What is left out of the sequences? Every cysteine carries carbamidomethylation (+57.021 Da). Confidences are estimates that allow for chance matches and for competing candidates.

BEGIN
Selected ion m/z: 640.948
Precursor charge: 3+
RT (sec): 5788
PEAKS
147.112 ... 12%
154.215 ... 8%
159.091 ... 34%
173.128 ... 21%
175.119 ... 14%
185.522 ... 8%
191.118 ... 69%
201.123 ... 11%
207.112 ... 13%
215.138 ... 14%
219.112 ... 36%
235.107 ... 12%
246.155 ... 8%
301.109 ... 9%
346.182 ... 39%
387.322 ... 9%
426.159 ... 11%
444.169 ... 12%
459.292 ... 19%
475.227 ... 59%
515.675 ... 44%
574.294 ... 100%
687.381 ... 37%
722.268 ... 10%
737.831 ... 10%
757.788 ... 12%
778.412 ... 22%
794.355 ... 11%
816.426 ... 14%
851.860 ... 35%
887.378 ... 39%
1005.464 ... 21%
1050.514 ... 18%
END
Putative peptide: FADNAADTADIGFDAQLK plus a calcium ion in place of two protons (+37.947 Da), site not determined 40%
Observed mass: 1919.822 Da
Explained peaks:
y1: 147.112
a2: 191.118
b2: 219.112
y4: 459.292
y7: 778.412
y15²⁺: 794.355
y16²⁺: 851.860
y17²⁺: 887.378

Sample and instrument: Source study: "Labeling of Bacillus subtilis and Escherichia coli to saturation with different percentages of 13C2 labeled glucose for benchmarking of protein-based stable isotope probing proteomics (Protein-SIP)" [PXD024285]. The study covers Escherichia coli and Bacillus subtilis subsp. subtilis 6051-HGW. Sample details: strain: ATCC 6051; material: cells; medium: Bacillus minimal medium with glucose; treatment: glucose-2-13C labeling; dose: 0% 13C2 glucose (natural abundance). Enzyme used for proteolysis: trypsin. Setup: Q Exactive Plus, HCD.